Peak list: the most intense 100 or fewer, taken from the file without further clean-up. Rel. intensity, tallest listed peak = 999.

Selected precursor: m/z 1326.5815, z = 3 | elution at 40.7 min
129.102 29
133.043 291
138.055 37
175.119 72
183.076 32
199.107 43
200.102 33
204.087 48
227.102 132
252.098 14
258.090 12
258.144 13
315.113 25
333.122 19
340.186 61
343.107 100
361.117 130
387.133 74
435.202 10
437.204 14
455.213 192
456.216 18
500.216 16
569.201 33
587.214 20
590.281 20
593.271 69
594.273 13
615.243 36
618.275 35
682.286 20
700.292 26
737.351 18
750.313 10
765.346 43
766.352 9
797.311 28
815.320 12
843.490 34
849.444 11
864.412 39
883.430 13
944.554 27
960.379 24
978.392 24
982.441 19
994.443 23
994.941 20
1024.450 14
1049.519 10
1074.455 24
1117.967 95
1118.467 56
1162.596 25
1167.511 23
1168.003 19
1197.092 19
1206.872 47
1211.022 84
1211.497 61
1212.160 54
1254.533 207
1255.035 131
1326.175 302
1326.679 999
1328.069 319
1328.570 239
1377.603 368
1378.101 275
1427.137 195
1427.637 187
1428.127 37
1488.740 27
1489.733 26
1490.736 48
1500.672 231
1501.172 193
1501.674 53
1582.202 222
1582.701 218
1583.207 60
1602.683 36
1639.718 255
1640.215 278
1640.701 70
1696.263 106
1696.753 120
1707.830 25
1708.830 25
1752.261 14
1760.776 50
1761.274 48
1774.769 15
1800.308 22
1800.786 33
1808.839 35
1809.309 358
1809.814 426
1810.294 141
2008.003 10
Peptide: EAC(+57.02)PELDYFVVFSSVSC(+57.02)GRGN(+0.98)AGQSNYGFANSAMER 85%; else EAC(+57.02)PELDYFVVFSSVSC(+57.02)GRGNAGQSN(+0.98)YGFANSAMER 10%
Same sequence; the site is what is uncertain.
Modified residues: carbamidomethylation on C3, carbamidomethylation on C17 and deamidation on N21
Calculated monoisotopic mass: 3976.7091 Da
Share of listed intensity explained: 67%
Backbone bonds with an ion: 19 of 35
Protein match: Fatty acid synthase (FASN, P49327)
Position in protein: 2008-2043
Observed mass: 3976.723 Da
Order not fixed by the main ion series: E1-C3, V11-F12, G18-N21, A22-Y27, G28-N31, S32-A33, M34-E35
Ion assignments (first sequence):
mz,ion
175.119,y1
435.202,y3
593.271,y5
982.441,y9
1602.683,y15
994.443,y19++
1074.455,y20++
1117.967,y21++
1167.511,y22++
1211.022,y23++
1254.533,y24++
1377.603,y26++
1427.137,y27++
1500.672,y28++
1582.202,y29++
1639.718,y30++
1696.263,y31++
1760.776,y32++
1809.309,y33++
361.117,b3
587.214,b5
700.292,b6
815.320,b7
978.392,b8
1752.261,y32-NH3++
1800.308,y33-H2O++
1800.786,y33-NH3++
183.076,b2-H2O
343.107,b3-H2O
569.201,b5-H2O
682.286,b6-H2O
797.311,b7-H2O
960.379,b8-H2O
333.122,a3
199.107,PE-CO internal
227.102,PE internal
258.090,C(+57.02)P internal
340.186,PEL internal
387.133,C(+57.02)PE internal
455.213,PELD internal
500.216,C(+57.02)PEL internal
618.275,PELDY internal
765.346,PELDYF internal
133.043,imm C(cam)
456.216,PELD internal isotope
594.273,y5 isotope
766.352,PELDYF internal isotope
994.941,y19++ isotope
1118.467,y21++ isotope
1168.003,y22++ isotope
1255.035,y24++ isotope
1378.101,y26++ isotope
1427.637,y27++ isotope
1428.127,y27++ 2nd isotope
1501.172,y28++ isotope
1501.674,y28++ 2nd isotope
1582.701,y29++ isotope
1583.207,y29++ 2nd isotope
1640.215,y30++ isotope
1696.753,y31++ isotope
1761.274,y32++ isotope
1809.814,y33++ isotope

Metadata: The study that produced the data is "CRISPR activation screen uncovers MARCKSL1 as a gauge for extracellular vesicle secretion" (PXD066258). The sample is from Homo sapiens. Digest: trypsin. Precursor fragmentation: HCD.